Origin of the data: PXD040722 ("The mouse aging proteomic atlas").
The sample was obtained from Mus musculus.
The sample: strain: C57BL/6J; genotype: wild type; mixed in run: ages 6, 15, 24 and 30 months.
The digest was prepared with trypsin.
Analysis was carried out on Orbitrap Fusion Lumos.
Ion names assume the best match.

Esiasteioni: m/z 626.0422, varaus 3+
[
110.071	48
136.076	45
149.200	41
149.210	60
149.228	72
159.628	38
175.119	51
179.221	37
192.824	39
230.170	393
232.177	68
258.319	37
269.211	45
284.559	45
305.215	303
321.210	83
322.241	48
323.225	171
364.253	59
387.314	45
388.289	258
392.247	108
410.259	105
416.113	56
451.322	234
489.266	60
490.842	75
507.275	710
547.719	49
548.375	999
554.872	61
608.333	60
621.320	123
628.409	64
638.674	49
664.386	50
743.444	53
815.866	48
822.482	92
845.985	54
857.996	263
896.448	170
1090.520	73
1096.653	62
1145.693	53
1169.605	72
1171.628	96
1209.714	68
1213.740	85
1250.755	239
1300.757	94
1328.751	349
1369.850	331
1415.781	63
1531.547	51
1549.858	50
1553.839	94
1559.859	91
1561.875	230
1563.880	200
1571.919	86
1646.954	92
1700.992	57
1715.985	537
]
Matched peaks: [(548.375, "y2"), (507.275, "b2"), (1328.751, "b6"), (1369.850, "y6"), (305.215, "tag ion"), (451.322, "y1"), (896.448, "b5"), (621.320, "b3"), (392.247, "b1"), (1300.757, "a6"), (822.482, "internal-NFQK(tmtpro)"), (490.842, "y3 2+"), (628.409, "y5 2+"), (554.872, "y4 2+"), (489.266, "b2-H2O"), (364.253, "a1")]
Interpretation: (tmtpro)-SN(deam)NFQK(tmtpro)PK(tmtpro)
Confidence: 98%
Alternatives: none
Calculated mass: 1875.1036 Da
Mass error: +0.6 ppm
Bond coverage: 7 of 7
Precursor neutral mass: 1875.105 Da
Order taken from the database: none